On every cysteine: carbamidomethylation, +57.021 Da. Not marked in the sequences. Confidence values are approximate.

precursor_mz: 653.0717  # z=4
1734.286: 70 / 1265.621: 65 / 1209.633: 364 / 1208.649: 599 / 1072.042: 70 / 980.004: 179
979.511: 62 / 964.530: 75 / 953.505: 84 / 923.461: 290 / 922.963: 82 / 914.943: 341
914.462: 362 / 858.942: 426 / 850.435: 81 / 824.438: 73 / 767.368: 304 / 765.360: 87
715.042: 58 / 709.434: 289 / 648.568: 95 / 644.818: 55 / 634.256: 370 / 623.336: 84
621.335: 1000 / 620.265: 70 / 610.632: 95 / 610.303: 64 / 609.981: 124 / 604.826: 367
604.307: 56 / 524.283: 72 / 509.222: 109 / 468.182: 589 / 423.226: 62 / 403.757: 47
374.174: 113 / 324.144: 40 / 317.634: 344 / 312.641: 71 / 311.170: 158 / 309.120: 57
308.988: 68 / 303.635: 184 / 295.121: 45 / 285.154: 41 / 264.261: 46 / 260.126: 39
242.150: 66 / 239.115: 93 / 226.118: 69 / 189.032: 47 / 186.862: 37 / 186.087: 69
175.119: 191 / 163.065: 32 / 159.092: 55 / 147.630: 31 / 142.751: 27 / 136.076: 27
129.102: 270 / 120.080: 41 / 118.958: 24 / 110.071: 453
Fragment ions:
175.119  y1 +R
524.283  y4 +TTF
621.335  y5 +P
311.170  y5 2+
964.530  y8 +TNK
1208.649  y10 +PF
604.826  y10 2+
858.942  y14 2+
922.963  y15 2+ +Q
979.511  y16 2+ +I
239.115  b2 +HT
468.182  b4 +DN
765.360  b7 +PSI
604.307  y5-NH3
850.435  y14-NH3 2+
914.462  y15-NH3 2+
634.256  b6-H2O
317.634  b6-H2O 2+
374.174  b7-H2O 2+
648.568  prec-H2O 4+
186.087  int. QG
242.150  int. IQ
324.144  int. WH
110.071  imm H
120.080  imm F
159.092  imm W
Proposed peptide: HTDNPSIQGQWHPFTNKPTTFR
Probability: 90%
PTMs: none
Chemical formula: C117H169N35O34
Theoretical neutral mass: 2608.2571 Da
Bond coverage: 10 of 21
From protein: Large ribosomal subunit protein mL43 (MRPL43, Q8N983)
Protein positions: 120-141
Precursor neutral mass: 2608.258 Da
Order not shown by the fragments: H1-T2, D3-N4, P5-S6, G9-H12, P13-F14, T15-K17, T19-F21

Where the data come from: In terms of species, the sample is from Homo sapiens. These are HCD spectra.